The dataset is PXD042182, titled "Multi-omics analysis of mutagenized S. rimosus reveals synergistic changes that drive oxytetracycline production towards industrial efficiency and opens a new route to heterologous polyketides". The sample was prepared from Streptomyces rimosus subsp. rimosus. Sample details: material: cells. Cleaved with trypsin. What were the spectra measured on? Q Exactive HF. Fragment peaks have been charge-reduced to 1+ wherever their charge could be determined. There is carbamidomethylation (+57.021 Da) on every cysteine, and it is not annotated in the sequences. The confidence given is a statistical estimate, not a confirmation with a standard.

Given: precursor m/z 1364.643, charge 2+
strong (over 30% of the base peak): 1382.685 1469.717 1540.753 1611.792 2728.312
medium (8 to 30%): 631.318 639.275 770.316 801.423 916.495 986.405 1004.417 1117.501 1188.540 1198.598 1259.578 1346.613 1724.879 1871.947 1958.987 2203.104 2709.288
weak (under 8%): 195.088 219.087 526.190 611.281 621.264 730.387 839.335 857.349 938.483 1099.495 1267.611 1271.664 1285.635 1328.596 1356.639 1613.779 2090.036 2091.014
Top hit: GHTDDLMSFLAASPSPYHAVANAAER
ID confidence: near certain
Other possibilities: n/a
Modifications: none
Molecular formula: C118H178N34O39S
Theoretical neutral mass: 2727.2711 Da
Matched intensity: 74%
Protein match: Probable M18 family aminopeptidase 2 (apeB, A0ABY3Z2E8)
Residues: 10-35
Order not fixed by the main ion series: G1-H2, T3-D5, P16-Y17, A21-R26
Fragment annotation:
- 195.088: b2
- 526.190: b5
- 611.281: a6
- 621.264: b6-H2O
- 631.318: y6
- 639.275: b6
- 730.387: y7
- 770.316: b7
- 801.423: y8
- 839.335: b8-H2O
- 857.349: b8
- 938.483: y9
- 986.405: b9-H2O
- 1004.417: b9
- 1099.495: b10-H2O
- 1117.501: b10
- 1188.540: b11
- 1198.598: y11
- 1259.578: b12
- 1267.611: y24++
- 1285.635: y12
- 1328.596: b13-H2O
- 1346.613: b13
- 1382.685: y13
- 1469.717: y14
- 1540.753: y15
- 1611.792: y16
- 1724.879: y17
- 1871.947: y18
- 1958.987: y19
- 2090.036: y20
- 2203.104: y21